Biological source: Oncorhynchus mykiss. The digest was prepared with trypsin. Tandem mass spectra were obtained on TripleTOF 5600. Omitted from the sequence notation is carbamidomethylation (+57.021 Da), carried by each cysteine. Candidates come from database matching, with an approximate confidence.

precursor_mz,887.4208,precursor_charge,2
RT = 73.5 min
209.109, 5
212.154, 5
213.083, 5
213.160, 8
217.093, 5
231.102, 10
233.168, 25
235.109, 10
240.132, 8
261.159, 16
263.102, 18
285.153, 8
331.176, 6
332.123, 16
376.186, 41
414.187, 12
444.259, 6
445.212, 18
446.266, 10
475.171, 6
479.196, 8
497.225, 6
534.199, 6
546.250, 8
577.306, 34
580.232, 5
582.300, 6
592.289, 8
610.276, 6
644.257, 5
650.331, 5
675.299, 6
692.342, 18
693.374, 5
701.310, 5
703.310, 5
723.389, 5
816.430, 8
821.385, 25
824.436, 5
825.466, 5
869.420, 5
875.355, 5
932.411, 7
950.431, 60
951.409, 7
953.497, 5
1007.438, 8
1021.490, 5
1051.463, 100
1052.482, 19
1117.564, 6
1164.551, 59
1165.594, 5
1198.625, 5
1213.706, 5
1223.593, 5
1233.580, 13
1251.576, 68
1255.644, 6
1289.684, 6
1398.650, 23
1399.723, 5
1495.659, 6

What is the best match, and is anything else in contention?
IFDFSLTEEDMSALR (confidence 99%)

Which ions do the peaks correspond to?
y4 446.266, y5 +M 577.306, y6 +D 692.342, y7 +E 821.385, y8 +E 950.431, y9 +T 1051.463, y10 +L 1164.551, y11 +S 1251.576, y12 +F 1398.650, b2 +IF 261.159, b3 +D 376.186, b5 +FS 610.276, y8-H2O 932.411, y11-H2O 1233.580, y13-H2O 1495.659, a2 233.168, internal-FD 263.102

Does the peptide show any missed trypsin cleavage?
Missed cleavages: none.

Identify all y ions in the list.
y4, y5, y6, y7, y8, y9, y10, y11 and y12.

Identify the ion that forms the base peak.
m/z 1051.463 represents y9, namely the last 9 residues (TEEDMSALR), charge 1+.